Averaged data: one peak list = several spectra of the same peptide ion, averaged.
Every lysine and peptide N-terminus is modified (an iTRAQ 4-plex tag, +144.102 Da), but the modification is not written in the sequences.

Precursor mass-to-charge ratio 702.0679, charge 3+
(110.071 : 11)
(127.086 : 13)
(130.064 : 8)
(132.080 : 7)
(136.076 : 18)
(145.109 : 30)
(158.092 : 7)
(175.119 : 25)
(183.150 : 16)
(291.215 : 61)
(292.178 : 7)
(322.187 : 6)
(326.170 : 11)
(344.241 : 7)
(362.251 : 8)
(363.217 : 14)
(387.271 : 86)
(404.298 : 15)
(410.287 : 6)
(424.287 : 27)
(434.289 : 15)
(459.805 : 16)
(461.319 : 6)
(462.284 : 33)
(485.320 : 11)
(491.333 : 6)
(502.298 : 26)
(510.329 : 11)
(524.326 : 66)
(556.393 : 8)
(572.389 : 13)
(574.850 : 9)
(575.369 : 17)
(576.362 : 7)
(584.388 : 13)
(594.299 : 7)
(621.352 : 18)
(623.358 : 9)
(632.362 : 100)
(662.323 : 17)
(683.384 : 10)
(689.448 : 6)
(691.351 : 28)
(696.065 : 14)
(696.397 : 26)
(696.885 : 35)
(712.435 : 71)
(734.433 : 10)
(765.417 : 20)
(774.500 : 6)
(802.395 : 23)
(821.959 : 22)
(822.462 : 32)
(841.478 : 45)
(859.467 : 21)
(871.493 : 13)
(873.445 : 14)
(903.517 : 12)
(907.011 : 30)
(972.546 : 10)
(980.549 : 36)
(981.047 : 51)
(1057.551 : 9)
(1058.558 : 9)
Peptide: FAVLKAETDEPIDVLR
Match probability: 0.99
Chemical formula: C90[13C]6H158N22[15N]2O28
Monoisotopic mass: 2103.1819 Da
Bond coverage: 13 of 15
Ion assignments:
(110.071 : 11) (?)
(127.086 : 13) (?)
(130.064 : 8) (?)
(132.080 : 7) (?)
(136.076 : 18) (?)
(145.109 : 30) (tag ion)
(158.092 : 7) (y1-NH3)
(175.119 : 25) (y1)
(183.150 : 16) (?)
(291.215 : 61) (?)
(292.178 : 7) (b1)
(322.187 : 6) (?)
(326.170 : 11) (int. PID)
(344.241 : 7) (int. KA)
(362.251 : 8) (?)
(363.217 : 14) (b2)
(387.271 : 86) (y3)
(404.298 : 15) (?)
(410.287 : 6) (?)
(424.287 : 27) (b5++)
(434.289 : 15) (a3)
(459.805 : 16) (b6++)
(461.319 : 6) (?)
(462.284 : 33) (b3)
(485.320 : 11) (?)
(491.333 : 6) (?)
(502.298 : 26) (y4)
(510.329 : 11) (?)
(524.326 : 66) (b7++)
(556.393 : 8) (int. AVLK)
(572.389 : 13) (?)
(574.850 : 9) (b8++)
(575.369 : 17) (b4)
(576.362 : 7) (?)
(584.388 : 13) (?)
(594.299 : 7) (?)
(621.352 : 18) (?)
(623.358 : 9) (b9-H2O++)
(632.362 : 100) (b9++)
(662.323 : 17) (?)
(683.384 : 10) (?)
(689.448 : 6) (?)
(691.351 : 28) (?)
(696.065 : 14) (parent-H2O+++)
(696.397 : 26) (parent-NH3+++)
(696.885 : 35) (b10++)
(712.435 : 71) (y6)
(734.433 : 10) (?)
(765.417 : 20) (y12++)
(774.500 : 6) (?)
(802.395 : 23) (?)
(821.959 : 22) (y13++)
(822.462 : 32) (y13++ iso1)
(841.478 : 45) (y7)
(859.467 : 21) (b13++)
(871.493 : 13) (y14++)
(873.445 : 14) (?)
(903.517 : 12) (?)
(907.011 : 30) (y15++)
(972.546 : 10) (?)
(980.549 : 36) (?)
(981.047 : 51) (?)
(1057.551 : 9) (y9)
(1058.558 : 9) (y9 iso1)

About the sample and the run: The sample is from Plasmodium falciparum. For these spectra the fragmentation method was HCD.